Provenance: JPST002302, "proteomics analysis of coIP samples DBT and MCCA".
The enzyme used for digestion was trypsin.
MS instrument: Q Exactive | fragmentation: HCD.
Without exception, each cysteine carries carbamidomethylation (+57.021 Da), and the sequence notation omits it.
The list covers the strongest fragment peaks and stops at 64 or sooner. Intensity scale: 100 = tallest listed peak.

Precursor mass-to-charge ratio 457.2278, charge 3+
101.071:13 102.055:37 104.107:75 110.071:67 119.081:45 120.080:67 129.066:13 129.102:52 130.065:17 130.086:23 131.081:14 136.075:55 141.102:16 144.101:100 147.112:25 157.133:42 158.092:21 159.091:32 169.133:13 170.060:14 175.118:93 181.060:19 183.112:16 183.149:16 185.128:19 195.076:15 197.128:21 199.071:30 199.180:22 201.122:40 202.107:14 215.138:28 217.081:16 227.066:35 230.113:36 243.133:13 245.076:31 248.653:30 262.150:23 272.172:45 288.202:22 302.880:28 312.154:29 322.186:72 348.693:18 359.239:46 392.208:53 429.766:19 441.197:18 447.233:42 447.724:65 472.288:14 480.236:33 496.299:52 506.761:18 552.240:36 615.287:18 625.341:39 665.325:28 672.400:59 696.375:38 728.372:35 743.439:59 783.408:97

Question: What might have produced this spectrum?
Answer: EDITQSAQ[+0.9840]HALR
How sure: very high, 99%

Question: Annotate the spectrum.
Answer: 101.071 (immonium Q), 102.055 (a1), 110.071 (immonium H), 158.092 (y1-17), 175.118 (y1), 217.081 (a2), 227.066 (b2-18), 245.076 (b2), 248.653 (y4(2+)), 288.202 (y2), 322.186 (internal HAL), 348.693 (y6(2+)), 359.239 (y3), 392.208 (y7(2+)), 441.197 (b4-18), 447.233 (y8-18(2+)), 447.724 (y8-17(2+)), 496.299 (y4), 506.761 (y9(2+)), 625.341 (y5), 696.375 (y6), 783.408 (y7)

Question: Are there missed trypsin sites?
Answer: No missed sites.

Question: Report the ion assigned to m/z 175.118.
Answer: The peak at m/z 175.118 belongs to y1, i.e. the last residue (R), charge 1+.